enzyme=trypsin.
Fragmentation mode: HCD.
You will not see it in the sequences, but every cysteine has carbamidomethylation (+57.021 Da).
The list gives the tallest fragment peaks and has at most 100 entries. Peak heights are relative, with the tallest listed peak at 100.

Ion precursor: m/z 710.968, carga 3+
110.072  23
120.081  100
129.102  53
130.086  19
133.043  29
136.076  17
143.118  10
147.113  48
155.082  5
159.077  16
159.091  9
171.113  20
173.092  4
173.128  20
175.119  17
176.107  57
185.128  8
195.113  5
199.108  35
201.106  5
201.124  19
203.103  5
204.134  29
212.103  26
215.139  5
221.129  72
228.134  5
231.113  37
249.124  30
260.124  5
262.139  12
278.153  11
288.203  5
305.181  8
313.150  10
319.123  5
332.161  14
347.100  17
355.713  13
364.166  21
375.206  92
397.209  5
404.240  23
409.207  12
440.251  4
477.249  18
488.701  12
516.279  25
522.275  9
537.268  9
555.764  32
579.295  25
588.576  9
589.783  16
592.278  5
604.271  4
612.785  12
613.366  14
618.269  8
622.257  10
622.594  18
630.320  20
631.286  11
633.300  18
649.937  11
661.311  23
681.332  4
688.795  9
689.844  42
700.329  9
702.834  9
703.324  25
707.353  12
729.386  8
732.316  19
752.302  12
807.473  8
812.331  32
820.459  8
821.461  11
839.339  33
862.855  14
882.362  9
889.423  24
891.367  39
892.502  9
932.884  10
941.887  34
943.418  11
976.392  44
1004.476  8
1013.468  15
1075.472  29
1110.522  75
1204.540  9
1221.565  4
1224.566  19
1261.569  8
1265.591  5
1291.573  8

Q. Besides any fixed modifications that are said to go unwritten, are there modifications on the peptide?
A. None.

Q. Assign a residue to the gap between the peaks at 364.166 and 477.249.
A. Gap: 113.083 | Match: leucine or isoleucine (L/I) | Residue mass: 113.084

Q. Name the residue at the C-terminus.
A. Lysine [K].

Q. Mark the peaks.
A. 147.113 y1 | 204.134 y2 | 364.166 y3 | 477.249 y4 | 592.278 y5 | 752.302 y6 | 839.339 y7 | 976.392 y8 | 488.701 y8^2 | 1075.472 y9 | 1261.569 y11 | 631.286 y11^2 | 688.795 y12^2 | 732.316 y13^2 | 812.331 y14^2 | 862.855 y15^2 | 891.367 y16^2 | 941.887 y17^2 | 249.124 b2 | 129.102 y1-H2O | 130.086 y1-NH3 | 882.362 y16-H2O^2 | 932.884 y17-H2O^2 | 231.113 b2-H2O | 332.161 b3-H2O | 221.129 a2 | 260.124 internal TTG | 110.072 immonium H | 120.081 immonium F | 133.043 immonium C(cam)

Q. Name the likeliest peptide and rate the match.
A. FTTGTCSDSVVHSCDLCGK
Match probability: 99%
Not ruled out: none found

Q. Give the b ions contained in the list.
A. b2.

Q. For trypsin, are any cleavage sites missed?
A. None were missed.